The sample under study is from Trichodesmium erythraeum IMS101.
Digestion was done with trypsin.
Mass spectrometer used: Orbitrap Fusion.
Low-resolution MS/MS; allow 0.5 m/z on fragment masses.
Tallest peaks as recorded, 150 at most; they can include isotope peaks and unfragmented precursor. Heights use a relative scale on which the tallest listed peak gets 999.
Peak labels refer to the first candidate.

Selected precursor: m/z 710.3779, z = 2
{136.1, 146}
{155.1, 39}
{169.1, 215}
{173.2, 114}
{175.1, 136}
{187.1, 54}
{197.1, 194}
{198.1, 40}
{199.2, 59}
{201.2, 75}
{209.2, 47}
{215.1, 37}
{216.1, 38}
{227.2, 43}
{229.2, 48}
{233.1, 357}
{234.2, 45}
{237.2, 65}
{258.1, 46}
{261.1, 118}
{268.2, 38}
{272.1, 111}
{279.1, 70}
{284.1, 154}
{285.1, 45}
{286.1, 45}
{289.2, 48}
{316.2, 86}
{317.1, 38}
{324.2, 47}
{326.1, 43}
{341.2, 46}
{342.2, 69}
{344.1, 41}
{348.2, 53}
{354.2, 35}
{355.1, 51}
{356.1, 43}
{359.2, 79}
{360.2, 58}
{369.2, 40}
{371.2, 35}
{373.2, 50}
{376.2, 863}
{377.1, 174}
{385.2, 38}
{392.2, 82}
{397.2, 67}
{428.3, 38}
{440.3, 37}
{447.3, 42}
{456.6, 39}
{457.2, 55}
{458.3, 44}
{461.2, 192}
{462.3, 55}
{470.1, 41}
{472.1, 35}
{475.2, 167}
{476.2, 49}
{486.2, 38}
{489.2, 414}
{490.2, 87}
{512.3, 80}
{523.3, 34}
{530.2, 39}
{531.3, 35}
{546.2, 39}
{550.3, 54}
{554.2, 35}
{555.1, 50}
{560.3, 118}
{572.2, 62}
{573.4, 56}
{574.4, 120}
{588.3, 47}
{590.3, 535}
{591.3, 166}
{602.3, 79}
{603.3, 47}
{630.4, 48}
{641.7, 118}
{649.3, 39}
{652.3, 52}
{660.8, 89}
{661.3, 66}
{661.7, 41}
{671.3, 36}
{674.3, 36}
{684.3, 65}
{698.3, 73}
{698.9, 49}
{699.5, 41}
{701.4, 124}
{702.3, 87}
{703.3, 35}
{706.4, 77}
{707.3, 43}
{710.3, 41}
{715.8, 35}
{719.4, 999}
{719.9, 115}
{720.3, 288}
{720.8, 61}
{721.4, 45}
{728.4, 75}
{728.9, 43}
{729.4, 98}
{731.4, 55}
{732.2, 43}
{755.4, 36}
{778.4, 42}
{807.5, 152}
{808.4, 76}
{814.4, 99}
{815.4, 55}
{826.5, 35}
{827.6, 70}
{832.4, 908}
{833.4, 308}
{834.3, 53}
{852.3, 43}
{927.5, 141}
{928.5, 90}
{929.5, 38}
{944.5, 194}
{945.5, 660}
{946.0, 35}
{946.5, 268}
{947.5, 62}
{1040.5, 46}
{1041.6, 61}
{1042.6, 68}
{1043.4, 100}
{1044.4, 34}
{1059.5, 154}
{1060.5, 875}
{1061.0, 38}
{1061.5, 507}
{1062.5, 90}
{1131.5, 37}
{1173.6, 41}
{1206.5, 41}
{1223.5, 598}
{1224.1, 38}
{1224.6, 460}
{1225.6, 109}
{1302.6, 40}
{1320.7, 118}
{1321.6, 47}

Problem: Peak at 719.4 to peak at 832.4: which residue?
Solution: The gap comes to 113.0. The residue that fits is leucine or isoleucine (L/I), residue mass 113.1.

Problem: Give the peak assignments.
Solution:
m/z 175.1: y1 +R
m/z 289.2: y2 +N
m/z 376.2: y3 +S
m/z 489.2: y4 +I
m/z 590.3: y5 +T
m/z 719.4: y6 +E
m/z 832.4: y7 +L
m/z 945.5: y8 +L
m/z 1060.5: y9 +D
m/z 1223.5: y10 +Y
m/z 1320.7: y11 +P
m/z 660.8: y11^2
m/z 197.1: b2 +VP
m/z 475.2: b4 +YD
m/z 588.3: b5 +L
m/z 1131.5: b10
m/z 272.1: y2-17
m/z 572.2: y5-18
m/z 814.4: y7-18
m/z 927.5: y8-18
m/z 1042.6: y9-18
m/z 1043.4: y9-17
m/z 1302.6: y11-18
m/z 342.2: b3-18
m/z 457.2: b4-18
m/z 169.1: a2
m/z 447.3: a4
m/z 560.3: a5
m/z 136.1: imm(Y)
m/z 377.1: y3+i
m/z 476.2: b4+i
m/z 490.2: y4+i
m/z 591.3: y5+i
m/z 833.4: y7+i
m/z 1321.6: y11+i

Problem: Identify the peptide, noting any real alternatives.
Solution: VPYDLLETISNR
Assignment confidence: 0.99

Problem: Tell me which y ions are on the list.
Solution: y1, y2, y3, y4, y5, y6, y7, y8, y9, y10 and y11.

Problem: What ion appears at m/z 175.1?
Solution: Ion: y1. m/z: 175.1. Corresponds to the last residue (R), charge 1+.